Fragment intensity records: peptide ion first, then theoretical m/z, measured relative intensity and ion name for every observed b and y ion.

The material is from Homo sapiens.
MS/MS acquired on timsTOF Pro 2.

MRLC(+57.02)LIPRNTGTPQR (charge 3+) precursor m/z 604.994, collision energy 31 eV
303.178  0.620 [y_2], 330.177  0.280 [y_6(2+)], 520.796  0.520 [b_8(2+)], 570.318  0.690 [y_10(2+)], 628.342  1.000 [b_10(2+)], 707.376  0.100 [b_12(2+)],
841.468  0.120 [y_14(2+)], 1026.544  0.570 [y_9]

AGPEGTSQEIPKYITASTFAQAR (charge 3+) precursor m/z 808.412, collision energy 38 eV
445.252  0.114 [y_4], 513.230  0.614 [b_6], 592.320  0.409 [y_5], 693.368  0.261 [y_6], 727.394  0.136 [y_13(2+)], 728.321  0.557 [b_8],
736.375  0.614 [b_14(2+)], 780.400  0.114 [y_7], 783.936  0.341 [y_14(2+)], 848.457  0.159 [y_15(2+)], 851.437  0.261 [y_8], 952.485  1.000 [y_9],
956.002  0.523 [y_17(2+)], 970.448  0.227 [b_10], 1006.526  0.523 [y_18(2+)], 1025.510  0.295 [b_20(2+)], 1035.037  0.602 [y_19(2+)], 1065.569  0.261 [y_10],
1228.632  0.534 [y_11], 1453.780  0.136 [y_13]

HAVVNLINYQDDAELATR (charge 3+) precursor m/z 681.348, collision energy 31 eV
276.167  0.139 [y_2], 308.172  0.085 [b_3], 317.687  0.139 [b_6(2+)], 347.204  0.288 [y_3], 374.229  0.070 [b_7(2+)], 407.240  0.076 [b_4],
431.251  0.345 [b_8(2+)], 460.288  0.203 [y_4], 512.782  0.174 [b_9(2+)], 521.283  0.538 [b_5], 589.330  0.127 [y_5], 634.367  1.000 [b_6],
660.367  0.203 [y_6], 747.451  0.146 [b_7], 775.394  0.158 [y_7], 861.494  0.203 [b_8], 890.421  0.063 [y_8], 1018.480  0.174 [y_9],
1024.557  0.073 [b_9], 1181.543  0.133 [y_10], 1295.586  0.184 [y_11]

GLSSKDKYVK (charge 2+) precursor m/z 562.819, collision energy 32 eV
246.181  1.000 [y_2], 780.461  0.589 [y_6], 867.493  0.428 [y_7], 954.525  0.857 [y_8], 978.525  0.857 [b_9]

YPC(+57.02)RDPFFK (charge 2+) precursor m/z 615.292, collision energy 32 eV
294.181  0.931 [y_2], 421.154  0.181 [b_3], 441.250  0.667 [y_3], 538.302  1.000 [y_4], 577.255  0.306 [b_4], 653.329  0.333 [y_5],
692.282  0.931 [b_5], 809.430  0.153 [y_6], 936.403  0.931 [b_7], 969.461  0.736 [y_7], 1066.514  0.847 [y_8], 1083.472  0.583 [b_8]

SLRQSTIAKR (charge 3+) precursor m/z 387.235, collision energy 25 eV
243.145  0.204 [b_4(2+)], 303.214  0.316 [y_2], 357.224  0.377 [b_3], 374.251  1.000 [y_3], 480.291  0.204 [y_8(2+)], 485.283  0.510 [b_4],
487.335  0.755 [y_4], 572.315  0.133 [b_5], 588.383  0.704 [y_5], 673.363  0.224 [b_6], 675.415  0.102 [y_6], 803.473  0.102 [y_7]

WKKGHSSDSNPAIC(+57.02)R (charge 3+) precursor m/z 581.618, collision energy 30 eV
308.665  0.188 [y_5(2+)], 315.182  0.085 [b_2], 335.150  0.222 [y_2], 448.234  0.393 [y_3], 463.728  0.487 [b_8(2+)], 507.244  0.231 [b_9(2+)],
510.232  0.333 [y_9(2+)], 519.271  0.820 [y_4], 564.265  0.718 [b_10(2+)], 612.791  0.094 [b_11(2+)], 616.324  1.000 [y_5], 622.278  0.376 [y_11(2+)],
637.357  0.085 [b_5], 648.310  0.359 [b_12(2+)], 650.789  0.419 [y_12(2+)], 714.836  0.205 [y_13(2+)], 724.389  0.094 [b_6], 730.366  0.085 [y_6],
778.884  0.427 [y_14(2+)], 817.398  0.316 [y_7], 926.448  0.444 [b_8], 932.425  0.094 [y_8], 1019.457  0.085 [y_9], 1106.490  0.085 [y_10],
1127.523  0.205 [b_10]

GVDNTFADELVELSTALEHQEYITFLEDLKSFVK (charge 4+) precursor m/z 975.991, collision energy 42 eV
386.167  0.589 [b_4], 393.250  0.393 [y_3], 480.282  0.661 [y_4], 487.215  0.893 [b_5], 539.811  0.536 [y_9(2+)], 634.283  1.000 [b_6],
965.530  1.000 [y_8], 1078.614  0.375 [y_9], 1085.519  0.786 [b_20(2+)], 1161.542  0.357 [b_11], 1225.683  0.411 [y_10], 1249.644  0.696 [y_21(2+)],
1306.186  0.179 [y_22(2+)], 1370.708  0.804 [y_23(2+)], 1403.669  0.179 [b_13], 1420.242  0.447 [y_24(2+)]

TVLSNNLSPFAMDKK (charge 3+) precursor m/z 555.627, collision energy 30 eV
261.141  0.114 [y_4(2+)], 275.208  0.295 [y_2], 314.207  0.136 [b_3], 390.235  0.250 [y_3], 401.239  0.239 [b_4], 418.720  0.307 [y_7(2+)],
462.236  0.830 [y_8(2+)], 515.282  0.659 [b_5], 521.275  1.000 [y_4], 575.800  0.682 [y_10(2+)], 592.312  0.250 [y_5], 629.325  0.295 [b_6],
632.821  0.261 [y_11(2+)], 676.337  0.125 [y_12(2+)], 732.879  0.511 [y_13(2+)], 739.381  0.295 [y_6], 742.409  0.114 [b_7], 836.433  0.511 [y_7],
923.466  0.716 [y_8], 926.494  0.239 [b_9], 1036.550  0.489 [y_9], 1150.593  0.125 [y_10], 1264.635  0.125 [y_11], 1275.640  0.239 [b_12],
1351.667  0.352 [y_12]

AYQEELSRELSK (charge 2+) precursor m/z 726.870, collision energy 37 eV
234.145  1.000 [y_2], 363.166  0.194 [b_3], 476.271  0.149 [y_4], 492.209  0.582 [b_4], 621.251  0.299 [b_5], 632.373  0.657 [y_5],
719.405  0.970 [y_6], 734.336  0.836 [b_6], 832.489  0.582 [y_7], 961.531  0.761 [y_8], 1090.574  0.716 [y_9], 1106.511  0.149 [b_9],
1218.632  0.149 [y_10], 1219.595  0.463 [b_10], 1306.627  0.149 [b_11]

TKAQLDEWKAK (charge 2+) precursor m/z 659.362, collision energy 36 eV
230.150  0.660 [b_2], 301.187  1.000 [b_3], 532.324  0.532 [y_4], 542.330  0.979 [b_5], 657.357  0.532 [b_6], 661.367  0.468 [y_5],
776.394  0.489 [y_6], 786.399  0.532 [b_7], 972.479  0.553 [b_8], 1017.536  0.213 [y_8], 1088.573  0.958 [y_9], 1100.573  0.809 [b_9]

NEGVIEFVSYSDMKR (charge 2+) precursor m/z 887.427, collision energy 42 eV
301.114  0.540 [b_3], 400.183  0.710 [b_4], 513.267  0.316 [b_5], 636.313  0.395 [y_5], 642.309  0.290 [b_6], 799.377  0.395 [y_6],
886.409  0.697 [y_7], 888.446  1.000 [b_8], 985.477  0.342 [y_8], 1132.546  0.342 [y_9], 1225.573  0.171 [b_11], 1261.588  0.724 [y_10],
1374.672  0.605 [y_11]

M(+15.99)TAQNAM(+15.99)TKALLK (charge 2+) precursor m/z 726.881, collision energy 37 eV
260.197  0.700 [y_2], 373.281  0.820 [y_3], 444.318  0.860 [y_4], 1009.444  0.500 [b_9], 1080.481  0.900 [b_10], 1193.565  1.000 [b_11],
1306.649  0.200 [b_12]

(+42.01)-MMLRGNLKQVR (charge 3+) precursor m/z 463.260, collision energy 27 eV
274.187  0.151 [y_2], 305.099  0.398 [b_2], 402.246  0.693 [y_3], 485.799  0.060 [y_8(2+)], 530.341  0.614 [y_4], 542.341  0.626 [y_9(2+)],
607.331  0.072 [b_10(2+)], 607.861  1.000 [y_10(2+)], 631.305  0.193 [b_5], 745.348  0.271 [b_6], 814.489  0.223 [y_7], 858.432  0.223 [b_7],
986.527  0.289 [b_8]